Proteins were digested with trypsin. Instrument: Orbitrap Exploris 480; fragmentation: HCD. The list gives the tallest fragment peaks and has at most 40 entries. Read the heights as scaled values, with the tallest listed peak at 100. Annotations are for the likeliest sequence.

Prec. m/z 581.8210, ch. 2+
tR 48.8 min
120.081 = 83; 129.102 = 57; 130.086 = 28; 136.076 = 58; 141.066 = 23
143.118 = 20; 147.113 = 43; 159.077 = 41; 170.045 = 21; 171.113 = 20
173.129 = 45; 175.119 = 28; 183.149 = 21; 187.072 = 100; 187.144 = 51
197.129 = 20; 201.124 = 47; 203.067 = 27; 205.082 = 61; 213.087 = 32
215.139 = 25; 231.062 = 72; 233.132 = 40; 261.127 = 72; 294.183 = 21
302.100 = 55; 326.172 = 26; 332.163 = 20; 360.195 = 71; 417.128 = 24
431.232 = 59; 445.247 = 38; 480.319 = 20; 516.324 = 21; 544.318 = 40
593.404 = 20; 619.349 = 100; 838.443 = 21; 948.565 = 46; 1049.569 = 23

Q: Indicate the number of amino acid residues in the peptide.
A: The peptide is 10 residues long.

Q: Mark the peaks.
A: y1 +K 147.113, y2 +F 294.183, y5 +PDI 619.349, y9 1049.569, b2 +LS 201.124, y1-H2O 129.102, y1-NH3 130.086, a2 173.129, internal IPD 326.172, imm. F 120.081

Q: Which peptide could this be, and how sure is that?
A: LSETIPDIFK - very high, 99%

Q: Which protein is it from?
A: Leucine-rich repeat (LRR) family protein (At1g33600, Q9FW48), residues 210 to 219 (other genes whose proteins hold it: 4).